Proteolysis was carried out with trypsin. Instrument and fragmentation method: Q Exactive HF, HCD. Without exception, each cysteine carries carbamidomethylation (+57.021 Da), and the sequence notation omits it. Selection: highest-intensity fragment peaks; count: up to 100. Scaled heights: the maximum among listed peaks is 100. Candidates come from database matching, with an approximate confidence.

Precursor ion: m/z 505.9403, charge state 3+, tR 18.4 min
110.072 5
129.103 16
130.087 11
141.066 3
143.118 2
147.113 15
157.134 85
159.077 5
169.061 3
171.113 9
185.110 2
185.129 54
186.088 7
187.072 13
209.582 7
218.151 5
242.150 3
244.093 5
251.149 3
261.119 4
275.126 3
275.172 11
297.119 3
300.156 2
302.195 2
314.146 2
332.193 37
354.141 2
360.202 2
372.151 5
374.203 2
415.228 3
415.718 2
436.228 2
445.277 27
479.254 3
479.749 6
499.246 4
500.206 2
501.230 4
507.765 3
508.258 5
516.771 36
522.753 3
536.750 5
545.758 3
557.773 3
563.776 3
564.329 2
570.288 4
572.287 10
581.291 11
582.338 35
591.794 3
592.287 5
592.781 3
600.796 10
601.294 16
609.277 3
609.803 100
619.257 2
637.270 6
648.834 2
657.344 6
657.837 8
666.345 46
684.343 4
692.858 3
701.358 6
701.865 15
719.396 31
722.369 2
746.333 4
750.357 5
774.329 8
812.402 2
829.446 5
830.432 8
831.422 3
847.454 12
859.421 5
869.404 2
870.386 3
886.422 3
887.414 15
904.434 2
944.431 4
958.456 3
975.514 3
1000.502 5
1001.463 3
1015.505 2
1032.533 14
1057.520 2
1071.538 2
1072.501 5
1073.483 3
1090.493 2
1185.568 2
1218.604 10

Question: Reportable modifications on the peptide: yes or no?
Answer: Modifications to report: none.

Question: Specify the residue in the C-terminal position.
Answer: Lysine, symbol K.

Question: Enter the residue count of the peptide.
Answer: Length: 15 residues.

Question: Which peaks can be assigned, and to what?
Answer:
y(1) +K	147.11
y(2) +A	218.15
y(3) +G	275.17
y(4) +G	332.19
y(5) +L	445.28
y(6) +H	582.34
y(7) +H	719.40
y(7)++	360.20
y(8) +Q	847.45
y(9) +Q	975.51
y(10) +G	1032.53
y(10)++	516.77
y(11)++ +E	581.29
y(12) +G	1218.60
y(12)++	609.80
y(13)++ +I	666.35
y(14)++ +A	701.87
b(2) +LA	185.13
b(10)	1071.54
y(1)-H2O	129.10
y(1)-NH3	130.09
y(8)-NH3	830.43
y(8)-NH3++	415.72
y(9)-NH3++	479.75
y(10)-NH3	1015.51
y(10)-NH3++	508.26
y(11)-H2O++	572.29
y(12)-H2O++	600.80
y(12)-NH3++	601.29
y(13)-H2O++	657.34
y(13)-NH3++	657.84
y(14)-H2O++	692.86
a(2)	157.13
internal IG-CO	143.12
internal GE-CO	159.08
internal GE-H2O	169.06
internal IG	171.11
internal GQ	186.09
internal GE	187.07
internal AIG	242.15
internal GEG	244.09
internal HL	251.15
internal HH	275.13
internal IGE	300.16
internal GQQ	314.15
internal GEGQ	372.15
immonium H	110.07

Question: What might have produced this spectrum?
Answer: LAIGEGQQHHLGGAK, 99%

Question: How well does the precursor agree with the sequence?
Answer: Error +2.4 ppm vs. calculated m/z 505.9391.

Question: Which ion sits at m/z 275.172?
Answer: The m/z 275.172 peak is y(3), meaning the last 3 residues (GAK), charge 1+.